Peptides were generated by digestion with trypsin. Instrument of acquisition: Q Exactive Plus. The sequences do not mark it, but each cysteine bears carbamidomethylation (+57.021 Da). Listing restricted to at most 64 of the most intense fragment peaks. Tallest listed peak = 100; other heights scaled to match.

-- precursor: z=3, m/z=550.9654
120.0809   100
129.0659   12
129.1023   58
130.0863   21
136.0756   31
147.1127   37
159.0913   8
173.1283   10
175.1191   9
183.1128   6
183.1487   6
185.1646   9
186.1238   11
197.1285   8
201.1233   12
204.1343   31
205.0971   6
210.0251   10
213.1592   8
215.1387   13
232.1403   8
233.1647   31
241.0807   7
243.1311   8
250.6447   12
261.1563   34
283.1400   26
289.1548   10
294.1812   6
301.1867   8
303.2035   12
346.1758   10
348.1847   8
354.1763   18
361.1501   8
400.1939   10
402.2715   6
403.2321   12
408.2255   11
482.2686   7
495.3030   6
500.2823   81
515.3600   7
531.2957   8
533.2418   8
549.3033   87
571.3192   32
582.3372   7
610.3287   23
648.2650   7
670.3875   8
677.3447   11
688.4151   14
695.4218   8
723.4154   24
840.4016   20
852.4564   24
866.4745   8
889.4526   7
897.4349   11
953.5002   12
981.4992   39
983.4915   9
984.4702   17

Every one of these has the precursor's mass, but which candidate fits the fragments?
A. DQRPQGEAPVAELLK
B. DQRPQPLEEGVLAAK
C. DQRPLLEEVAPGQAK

DQRPLLEEVAPGQAK, listed as C. A count of matched b and y ions gives 2 for A, 3 for B and 11 for C.

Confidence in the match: 0.99
Peak identities: 129.1023 y1-18 | 130.0863 y1-17 | 147.1127 y1 | 201.1233 y2-17 | 250.6447 y5(2+) | 283.1400 internal-PGQ | 354.1763 internal-APGQ | 400.1939 b3 | 403.2321 y4 | 495.3030 internal-QRPL | 500.2823 y5 | 571.3192 y6 | 582.3372 a5 | 610.3287 b5 | 670.3875 y7 | 695.4218 a6 | 723.4154 b6 | 852.4564 b7 | 953.5002 a8 | 981.4992 b8